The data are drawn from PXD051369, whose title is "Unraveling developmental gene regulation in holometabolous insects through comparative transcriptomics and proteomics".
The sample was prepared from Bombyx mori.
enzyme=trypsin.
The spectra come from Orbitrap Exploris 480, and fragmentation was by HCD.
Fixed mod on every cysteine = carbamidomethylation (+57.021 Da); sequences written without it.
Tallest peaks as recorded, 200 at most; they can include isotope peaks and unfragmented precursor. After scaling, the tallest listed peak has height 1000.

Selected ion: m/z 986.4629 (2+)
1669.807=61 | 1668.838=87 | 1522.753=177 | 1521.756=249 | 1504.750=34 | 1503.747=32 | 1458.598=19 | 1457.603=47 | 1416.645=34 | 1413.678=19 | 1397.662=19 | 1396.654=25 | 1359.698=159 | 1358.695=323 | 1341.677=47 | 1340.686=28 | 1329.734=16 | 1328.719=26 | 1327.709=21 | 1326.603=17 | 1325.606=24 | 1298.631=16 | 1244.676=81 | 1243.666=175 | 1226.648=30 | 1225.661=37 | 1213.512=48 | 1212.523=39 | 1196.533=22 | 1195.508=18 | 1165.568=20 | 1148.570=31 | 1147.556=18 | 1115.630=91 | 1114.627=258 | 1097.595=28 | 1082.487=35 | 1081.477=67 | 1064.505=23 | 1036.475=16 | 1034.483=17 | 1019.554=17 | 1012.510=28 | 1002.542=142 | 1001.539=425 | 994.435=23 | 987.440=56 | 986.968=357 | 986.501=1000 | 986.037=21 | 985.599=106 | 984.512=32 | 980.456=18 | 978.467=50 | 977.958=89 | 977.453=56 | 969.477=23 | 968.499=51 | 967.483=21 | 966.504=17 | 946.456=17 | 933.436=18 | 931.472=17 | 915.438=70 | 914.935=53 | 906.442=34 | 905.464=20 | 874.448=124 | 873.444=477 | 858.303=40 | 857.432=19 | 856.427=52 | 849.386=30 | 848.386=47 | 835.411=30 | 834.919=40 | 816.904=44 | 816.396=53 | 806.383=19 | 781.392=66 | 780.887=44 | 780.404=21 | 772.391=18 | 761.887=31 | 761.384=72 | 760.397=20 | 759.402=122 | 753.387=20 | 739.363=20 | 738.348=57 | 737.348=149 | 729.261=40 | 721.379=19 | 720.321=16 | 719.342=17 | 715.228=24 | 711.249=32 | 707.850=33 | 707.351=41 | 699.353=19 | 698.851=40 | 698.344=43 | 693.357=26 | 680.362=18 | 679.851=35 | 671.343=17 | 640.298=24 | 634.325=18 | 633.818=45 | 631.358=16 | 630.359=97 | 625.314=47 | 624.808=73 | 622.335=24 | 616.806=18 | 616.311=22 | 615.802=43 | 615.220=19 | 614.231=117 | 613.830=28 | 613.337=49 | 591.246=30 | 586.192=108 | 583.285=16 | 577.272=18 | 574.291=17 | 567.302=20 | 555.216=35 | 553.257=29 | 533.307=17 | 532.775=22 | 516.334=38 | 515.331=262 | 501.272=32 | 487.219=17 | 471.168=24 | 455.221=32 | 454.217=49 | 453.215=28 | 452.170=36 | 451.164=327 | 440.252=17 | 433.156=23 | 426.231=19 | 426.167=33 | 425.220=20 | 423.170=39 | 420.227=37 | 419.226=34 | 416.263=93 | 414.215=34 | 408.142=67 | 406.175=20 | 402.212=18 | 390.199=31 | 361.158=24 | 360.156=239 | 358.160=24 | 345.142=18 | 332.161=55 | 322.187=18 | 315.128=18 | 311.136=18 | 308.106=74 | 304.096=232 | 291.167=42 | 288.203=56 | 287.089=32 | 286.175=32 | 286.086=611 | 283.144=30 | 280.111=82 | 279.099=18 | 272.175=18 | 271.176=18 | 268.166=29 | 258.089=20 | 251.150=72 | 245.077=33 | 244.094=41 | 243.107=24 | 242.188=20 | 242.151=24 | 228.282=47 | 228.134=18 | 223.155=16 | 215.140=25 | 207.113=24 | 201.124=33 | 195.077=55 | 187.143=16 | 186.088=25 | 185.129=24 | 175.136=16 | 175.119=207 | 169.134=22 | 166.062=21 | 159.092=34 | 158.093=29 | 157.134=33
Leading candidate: (+42.01)-TCFYDELKNEDVQLR - near certain, 99%
Formula: C85H130N22O30S; Mass error: +3.5 ppm; Cleavages seen: 14 of 14; Source protein: Protein phosphatase PP2A regulatory subunit A (101741612, A0A8R2M7K1); Position in protein: 2-16; Precursor neutral mass: 1970.911 Da; Stretches of unproven order: none
Fragment matches: 175.119 y1 +R, 288.203 y2 +L, 416.263 y3 +Q, 515.331 y4 +V, 630.359 y5 +D, 759.402 y6 +E, 873.444 y7 +N, 1001.539 y8 +K, 501.272 y8^2, 1114.627 y9 +L, 1243.666 y10 +E, 622.335 y10^2, 1358.695 y11 +D, 679.851 y11^2, 1521.756 y12 +Y, 761.384 y12^2, 1668.838 y13 +F, 834.919 y13^2, 914.935 y14^2 +C, 304.096 b2 +(+42.01)-TC, 451.164 b3 +F, 614.231 b4 +Y, 729.261 b5 +D, 858.303 b6 +E, 1213.512 b9 +LKN, 1457.603 b11 +ED, 158.093 y1-NH3, 271.176 y2-NH3, 613.337 y5-NH3, 856.427 y7-NH3, 984.512 y8-NH3, 1097.595 y9-NH3, 1225.661 y10-H2O, 1226.648 y10-NH3, 613.830 y10-NH3^2, 1340.686 y11-H2O, 1341.677 y11-NH3, 671.343 y11-NH3^2, 1503.747 y12-H2O, 1504.750 y12-NH3, 286.086 b2-H2O, 433.156 b3-H2O, 711.249 b5-H2O, 1081.477 b8-H2O, 1195.508 b9-H2O, 423.170 a3, 977.453 precursor-H2O^2, 977.958 precursor-NH3^2, 228.134 internal VQ, 242.151 internal QL, 242.188 internal LK, 244.094 internal NE, 245.077 internal DE, 279.099 internal YD, 280.111 internal CF-CO, 308.106 internal CF, 358.160 internal DEL, 408.142 internal YDE, 426.167 internal FYD, 471.168 internal CFY, 487.219 internal KNED, 287.089 b2-H2O iso1, 452.170 b3 iso1, 516.334 y4 iso1, 631.358 y5 iso1, 761.887 y12^2 iso1, 857.432 y7-NH3 iso1, 874.448 y7 iso1, 915.438 y14^2 iso1, 978.467 precursor-NH3^2 iso1, 1002.542 y8 iso1, 1082.487 b8-H2O iso1, 1115.630 y9 iso1, 1244.676 y10 iso1, 1359.698 y11 iso1, 1458.598 b11 iso1, 1522.753 y12 iso1